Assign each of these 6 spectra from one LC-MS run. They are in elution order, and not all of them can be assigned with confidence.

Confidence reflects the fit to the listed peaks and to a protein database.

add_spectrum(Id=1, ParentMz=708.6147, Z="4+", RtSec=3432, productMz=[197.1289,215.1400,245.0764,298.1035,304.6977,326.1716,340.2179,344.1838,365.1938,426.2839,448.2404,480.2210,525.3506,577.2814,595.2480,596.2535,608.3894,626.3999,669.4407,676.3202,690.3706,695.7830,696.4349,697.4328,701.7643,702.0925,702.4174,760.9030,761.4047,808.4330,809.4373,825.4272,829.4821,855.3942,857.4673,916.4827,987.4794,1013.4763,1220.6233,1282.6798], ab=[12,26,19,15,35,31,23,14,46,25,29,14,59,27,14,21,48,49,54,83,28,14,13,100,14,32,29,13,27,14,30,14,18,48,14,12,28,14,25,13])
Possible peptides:
1. RVVAVTAC[+57.0215]PTGVAHTFMAAEAIETEAK at M+1 | fairly confident
Peak labels:
- 304.6977: b(6)-H2O²⁺
- 326.1716: int IET-H2O
- 340.2179: b(7)-H2O²⁺
- 344.1838: int IET
- 365.1938: int GVAH
- 426.2839: b(4)
- 448.2404: y(4)
- 525.3506: b(5)
- 577.2814: y(5)
- 608.3894: b(6)-H2O
- 626.3999: b(6)
- 669.4407: a(7)
- 690.3706: y(6)
- 697.4328: b(7)
- 760.9030: b(15)²⁺
- 761.4047: y(7)
- 825.4272: b(16)-H2O²⁺
- 857.4673: b(8)
- 987.4794: y(19)²⁺
- 1282.6798: b(13)

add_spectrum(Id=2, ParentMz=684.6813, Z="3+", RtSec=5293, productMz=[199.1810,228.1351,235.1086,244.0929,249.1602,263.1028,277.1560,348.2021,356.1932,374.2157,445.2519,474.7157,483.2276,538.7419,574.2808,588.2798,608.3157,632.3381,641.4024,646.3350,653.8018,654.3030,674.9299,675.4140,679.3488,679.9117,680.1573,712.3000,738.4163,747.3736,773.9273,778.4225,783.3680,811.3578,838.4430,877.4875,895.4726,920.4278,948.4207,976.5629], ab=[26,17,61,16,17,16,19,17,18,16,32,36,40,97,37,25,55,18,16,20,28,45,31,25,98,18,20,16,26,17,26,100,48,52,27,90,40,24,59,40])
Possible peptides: unassigned

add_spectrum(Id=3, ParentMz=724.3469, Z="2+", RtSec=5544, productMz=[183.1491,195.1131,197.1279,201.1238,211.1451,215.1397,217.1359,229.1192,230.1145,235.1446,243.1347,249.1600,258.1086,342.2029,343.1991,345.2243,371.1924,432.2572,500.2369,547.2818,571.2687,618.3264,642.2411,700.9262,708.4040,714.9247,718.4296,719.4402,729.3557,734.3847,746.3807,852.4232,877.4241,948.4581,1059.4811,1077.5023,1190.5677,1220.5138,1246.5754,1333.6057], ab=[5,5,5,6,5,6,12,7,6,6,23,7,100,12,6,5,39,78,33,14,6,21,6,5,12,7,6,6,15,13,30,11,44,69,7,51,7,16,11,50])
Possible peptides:
1. [+43.0058]-DVLEAMQADSGIR | fairly confident
Peak labels:
- 215.1397: int LE-CO
- 230.1145: a(2)
- 243.1347: int LE
- 258.1086: b(2)
- 342.2029: int VLE
- 343.1991: a(3)
- 345.2243: y(3)
- 371.1924: b(3)
- 432.2572: y(4)
- 500.2369: b(4)
- 547.2818: y(5)
- 571.2687: b(5)
- 618.3264: y(6)
- 729.3557: y(7)-NH3
- 746.3807: y(7)
- 877.4241: y(8)
- 948.4581: y(9)
- 1059.4811: y(10)-H2O
- 1077.5023: y(10)

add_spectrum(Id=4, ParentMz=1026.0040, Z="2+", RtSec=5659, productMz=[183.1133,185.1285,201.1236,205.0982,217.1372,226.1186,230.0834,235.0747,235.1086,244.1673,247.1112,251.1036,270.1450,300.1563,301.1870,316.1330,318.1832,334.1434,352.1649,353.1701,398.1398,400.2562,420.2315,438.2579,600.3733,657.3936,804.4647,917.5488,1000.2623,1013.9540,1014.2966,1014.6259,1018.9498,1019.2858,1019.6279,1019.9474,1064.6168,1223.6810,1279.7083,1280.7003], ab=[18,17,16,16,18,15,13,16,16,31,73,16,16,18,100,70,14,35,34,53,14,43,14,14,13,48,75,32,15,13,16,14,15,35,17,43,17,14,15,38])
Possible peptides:
1. VM[+15.9949]SYSDAGSAFIFGSLVGPK at M+2 | confident
Peak labels:
- 183.1133: b(2)-CH4SO
- 201.1236: int SL
- 205.0982: int FG
- 235.0747: int M[+15.9949]S
- 244.1673: y(2)
- 247.1112: b(2)
- 251.1036: int SY
- 270.1450: b(3)-CH4SO
- 301.1870: y(3)
- 316.1330: b(3)-H2O
- 318.1832: int IFG
- 334.1434: b(3)
- 398.1398: int M[+15.9949]SY
- 400.2562: y(4)
- 600.3733: y(6)
- 657.3936: y(7)
- 804.4647: y(8)
- 917.5488: y(9)
- 1064.6168: y(10)
- 1279.7083: y(13)

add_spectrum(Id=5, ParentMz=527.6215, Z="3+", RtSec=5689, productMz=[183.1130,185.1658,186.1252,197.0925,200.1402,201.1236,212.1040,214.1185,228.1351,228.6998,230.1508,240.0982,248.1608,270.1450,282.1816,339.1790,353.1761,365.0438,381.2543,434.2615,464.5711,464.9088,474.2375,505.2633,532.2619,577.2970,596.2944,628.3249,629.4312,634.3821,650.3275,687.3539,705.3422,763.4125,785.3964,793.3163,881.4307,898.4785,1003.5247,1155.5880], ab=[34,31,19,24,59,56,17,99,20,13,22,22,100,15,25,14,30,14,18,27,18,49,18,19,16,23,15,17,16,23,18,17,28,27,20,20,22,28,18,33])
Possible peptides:
1. VNLVEQLESLSVTK plus a sodium ion in place of a proton (+21.982 Da), site not determined | fairly confident
Peak labels:
- 186.1252: a(2)
- 197.0925: b(2)-NH3
- 214.1185: b(2)
- 230.1508: y(2)-H2O
- 248.1608: y(2)
- 434.2615: y(4)
- 577.2970: b(5)
- 634.3821: y(6)
- 763.4125: y(7)
- 1155.5880: y(10)

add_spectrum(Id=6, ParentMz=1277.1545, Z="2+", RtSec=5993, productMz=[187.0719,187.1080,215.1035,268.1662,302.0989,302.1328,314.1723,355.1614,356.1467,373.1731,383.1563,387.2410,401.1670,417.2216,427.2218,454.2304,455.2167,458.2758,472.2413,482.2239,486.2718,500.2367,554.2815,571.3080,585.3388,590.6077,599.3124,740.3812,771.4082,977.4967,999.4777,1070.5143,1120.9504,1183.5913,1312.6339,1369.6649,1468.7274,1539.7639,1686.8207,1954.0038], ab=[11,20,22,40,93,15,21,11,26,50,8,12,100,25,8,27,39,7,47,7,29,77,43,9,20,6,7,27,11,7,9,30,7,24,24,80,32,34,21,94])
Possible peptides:
1. GEDVVVPGLFAVGEIAC[+57.0215]VSVHGANR at M+1 | confident
Peak labels:
- 187.0719: b(2)
- 187.1080: int VS
- 215.1035: int DV
- 268.1662: int PGL
- 302.0989: b(3)
- 314.1723: int DVV
- 373.1731: a(4)
- 383.1563: b(4)-H2O
- 401.1670: b(4)
- 417.2216: y(4)
- 472.2413: a(5)
- 482.2239: b(5)-H2O
- 486.2718: int PGLFA
- 500.2367: b(5)
- 554.2815: y(5)
- 571.3080: a(6)
- 585.3388: int PGLFAV
- 599.3124: b(6)
- 740.3812: y(7)
- 977.4967: y(19)²⁺
- 999.4777: y(9)
- 1070.5143: y(10)
- 1183.5913: y(11)
- 1312.6339: y(12)
- 1369.6649: y(13)
- 1468.7274: y(14)
- 1539.7639: y(15)
- 1686.8207: y(16)
- 1954.0038: y(19)

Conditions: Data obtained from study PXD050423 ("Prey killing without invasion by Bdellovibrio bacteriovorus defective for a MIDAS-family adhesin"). Urea denaturation, TCEP reduction, chloroacetamide alkylation, LysC and trypsin digestion, C18 stage-tip desalting; nanoLC (C18, 120 min gradient) on Q Exactive, DDA, HCD. Sample conditions: organism: Escherichia coli prey with Bdellovibrio bacteriovorus predator; strain: B. bacteriovorus HD100 Δbd0875 on E. coli S17-1; material: empty bdelloplasts enriched by Percoll gradient; genotype: predator deletion of bd0875 (MIDAS adhesin). Cleaved with trypsin. Data were collected with HCD fragmentation on Q Exactive.